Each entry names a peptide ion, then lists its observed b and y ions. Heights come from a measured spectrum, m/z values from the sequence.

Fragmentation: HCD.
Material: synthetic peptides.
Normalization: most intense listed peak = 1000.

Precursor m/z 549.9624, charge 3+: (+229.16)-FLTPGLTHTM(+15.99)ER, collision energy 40
175.1190; 230 y1
345.1554; 190 y5++
377.2386; 480 b1
395.6793; 80 y6++
451.1969; 80 y3
490.3227; 690 b2
529.2584; 50 y9++
548.8213; 20 b8++
552.2446; 280 y4
591.3704; 1000 b3
599.3451; 10 b9++
689.3035; 160 y5
745.4446; 800 b5
790.3512; 140 y6
858.5287; 190 b6
903.4353; 10 y7
959.5764; 120 b7
1057.5095; 30 y9

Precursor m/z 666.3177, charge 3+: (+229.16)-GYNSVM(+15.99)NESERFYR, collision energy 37
175.1190; 630 y1
287.1917; 90 b1
321.1795; 350 y4++
338.1823; 100 y2
385.7008; 90 y5++
429.2169; 440 y6++
450.2550; 180 b2
485.2507; 200 y3
493.7382; 50 y7++
550.7596; 140 y8++
564.2979; 490 b3
641.3518; 60 y4
651.3300; 1000 b4
750.3984; 440 b5
756.8511; 40 b11++
770.3944; 20 y5
830.3854; 60 b12++
855.8807; 20 y13++
857.4265; 90 y6
897.4338; 40 b6
911.9170; 70 b13++
986.4690; 20 y7
1100.5120; 40 y8
1140.5193; 40 b8

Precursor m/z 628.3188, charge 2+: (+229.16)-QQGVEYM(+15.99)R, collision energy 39
175.1190; 610 y1
358.2288; 490 b1
485.2177; 80 y3
486.2874; 240 b2
543.3088; 310 b3
642.3773; 450 b4
771.4199; 1000 b5
898.4088; 30 y7
934.4832; 290 b6
1081.5186; 40 b7

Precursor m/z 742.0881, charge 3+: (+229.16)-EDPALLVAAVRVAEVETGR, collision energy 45
175.1190; 390 y1
232.1404; 80 y2
333.1881; 400 y3
359.2128; 270 b1
462.2307; 60 y4
474.2397; 1000 b2
508.7778; 20 y9++
558.3120; 20 y10++
561.2991; 230 y5
571.2925; 130 b3
593.8306; 20 y11++
629.3491; 30 y12++
642.3297; 660 b4
678.8834; 30 y13++
682.9086; 20 b11++
690.3417; 70 y6
735.4254; 30 y14++
755.4137; 790 b5
761.3788; 180 y7
767.9614; 10 b13++
791.9674; 30 y15++
827.4860; 20 y16++
832.4827; 110 b14++
860.4472; 220 y8
868.4977; 360 b6
876.0123; 550 y17++
882.0168; 30 b15++
933.5258; 20 y18++
946.5381; 20 b16++
967.5662; 80 b7
1025.5728; 20 b18++
1038.6033; 60 b8
1109.6404; 60 b9
1208.7089; 20 b10
1257.6909; 10 y12
1356.7594; 10 y13

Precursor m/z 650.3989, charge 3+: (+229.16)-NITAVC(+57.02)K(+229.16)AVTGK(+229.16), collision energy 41
344.2131; 1000 b1
376.2757; 230 y1
433.2972; 400 y2
457.2972; 420 b2
531.3578; 90 y6++
534.3448; 670 y3
558.3448; 370 b3
611.3731; 260 y7++
623.3731; 330 b7++
629.3820; 540 b4
633.4133; 350 y4
658.8917; 350 b8++
660.9073; 130 y8++
696.4259; 180 y9++
704.4504; 420 y5
708.4259; 180 b9++
728.4504; 380 b5
746.9497; 300 y10++
758.9497; 70 b10++
787.4604; 60 b11++
803.4918; 150 y11++
1061.7083; 70 y6
1221.7389; 150 y7
1245.7389; 20 b7
1316.7761; 30 b8
1320.8074; 50 y8
1391.8445; 30 y9
1415.8445; 30 b9
1492.8922; 20 y10

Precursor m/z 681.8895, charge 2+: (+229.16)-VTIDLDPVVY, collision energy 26
182.0812; 40 y1
281.1496; 170 y2
477.2708; 50 y4
543.3704; 20 b3
658.3973; 70 b4
771.4814; 80 b5
886.5083; 1000 b6
983.5611; 40 b7
1082.6295; 560 b8
1181.6979; 30 b9